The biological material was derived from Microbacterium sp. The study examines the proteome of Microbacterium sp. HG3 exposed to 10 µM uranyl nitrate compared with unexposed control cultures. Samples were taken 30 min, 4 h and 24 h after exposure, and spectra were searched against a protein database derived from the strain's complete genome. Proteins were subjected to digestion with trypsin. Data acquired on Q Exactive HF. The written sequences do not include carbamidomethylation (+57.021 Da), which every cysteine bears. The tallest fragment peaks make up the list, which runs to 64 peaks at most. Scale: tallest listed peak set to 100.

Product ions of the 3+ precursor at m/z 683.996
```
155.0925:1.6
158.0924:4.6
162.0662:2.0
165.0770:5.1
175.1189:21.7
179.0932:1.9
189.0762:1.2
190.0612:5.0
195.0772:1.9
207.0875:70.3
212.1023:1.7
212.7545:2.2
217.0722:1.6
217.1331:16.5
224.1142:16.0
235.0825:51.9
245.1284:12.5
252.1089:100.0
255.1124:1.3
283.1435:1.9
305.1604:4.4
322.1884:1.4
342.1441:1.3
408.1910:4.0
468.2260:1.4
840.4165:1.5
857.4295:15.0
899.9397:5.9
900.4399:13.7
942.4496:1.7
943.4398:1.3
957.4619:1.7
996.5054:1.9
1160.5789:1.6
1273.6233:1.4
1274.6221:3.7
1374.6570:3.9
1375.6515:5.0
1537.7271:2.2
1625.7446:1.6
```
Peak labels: 175.1189 y1; 322.1884 y2; 857.4295 y6; 899.9397 y13^2+; 252.1089 b2; 158.0924 y1-NH3; 305.1604 y2-NH3; 468.2260 y3-NH3; 996.5054 y7-NH3; 1374.6570 y10-NH3; 1537.7271 y11-NH3; 235.0825 b2-NH3; 224.1142 a2; 212.1023 internal-NP; 217.1331 internal-PF-CO; 245.1284 internal-PF; 408.1910 internal-PFY; 1375.6515 y10-NH3 13C
Putative IDs:
#1 HNPFYTNYRPQFYFR	0.90
Modified residues: none; Molecular formula: C99H128N26O23; Calculated monoisotopic mass: 2048.9646 Da; Bonds covered: 4 of 14; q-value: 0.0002; Precursor neutral mass: 2048.966 Da; Stretches of unproven order: H1-N2, P3-R9, P10-Y13